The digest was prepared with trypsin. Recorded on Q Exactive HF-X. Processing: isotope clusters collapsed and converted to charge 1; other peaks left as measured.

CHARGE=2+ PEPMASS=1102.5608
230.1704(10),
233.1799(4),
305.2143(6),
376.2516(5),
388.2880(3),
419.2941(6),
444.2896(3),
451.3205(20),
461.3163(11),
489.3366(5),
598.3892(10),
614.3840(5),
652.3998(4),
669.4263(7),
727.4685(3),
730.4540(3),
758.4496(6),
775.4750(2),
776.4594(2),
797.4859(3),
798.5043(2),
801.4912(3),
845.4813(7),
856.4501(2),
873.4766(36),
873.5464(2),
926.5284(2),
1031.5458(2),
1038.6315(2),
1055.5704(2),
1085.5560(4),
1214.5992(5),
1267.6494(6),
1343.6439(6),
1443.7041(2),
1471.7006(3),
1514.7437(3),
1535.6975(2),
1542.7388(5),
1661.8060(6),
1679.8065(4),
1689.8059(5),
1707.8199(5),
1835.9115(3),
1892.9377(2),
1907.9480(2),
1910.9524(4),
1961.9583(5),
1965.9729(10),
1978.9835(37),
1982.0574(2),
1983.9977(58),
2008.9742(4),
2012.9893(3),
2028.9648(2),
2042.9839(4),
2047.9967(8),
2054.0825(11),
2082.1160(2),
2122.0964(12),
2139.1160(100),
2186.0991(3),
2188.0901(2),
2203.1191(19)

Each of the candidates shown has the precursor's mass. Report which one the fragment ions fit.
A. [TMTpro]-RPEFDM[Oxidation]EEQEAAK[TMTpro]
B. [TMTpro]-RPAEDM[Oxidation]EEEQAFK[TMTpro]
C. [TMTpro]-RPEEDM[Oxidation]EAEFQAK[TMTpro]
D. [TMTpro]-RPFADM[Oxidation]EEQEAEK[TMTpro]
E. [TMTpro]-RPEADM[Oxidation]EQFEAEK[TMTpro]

B, [TMTpro]-RPAEDM[Oxidation]EEEQAFK[TMTpro]. Number of matched b and y ions: 2 for A, 10 for B, 4 for C, 3 for D and 5 for E.

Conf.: very strong
Labelled peaks: 451.32 y1+; 598.39 y2+; 669.43 y3+; 797.49 y4+; 926.53 y5+; 1055.57 y6+; 461.32 b1+; 758.45 b4+; 873.48 b5+; 1535.70 b10+; 652.40 y3-NH3+; 1267.65 y8-CH4SO+; 1679.81 y12-CH4SO+; 856.45 b5-NH3+; 1085.56 b7-CH4SO+; 1214.60 b8-CH4SO+; 1343.64 b9-CH4SO+; 1471.70 b10-CH4SO+; 1542.74 b11-CH4SO+; 1689.81 b12-CH4SO+; 730.45 a4+; 845.48 a5+; 305.21 cleaved tag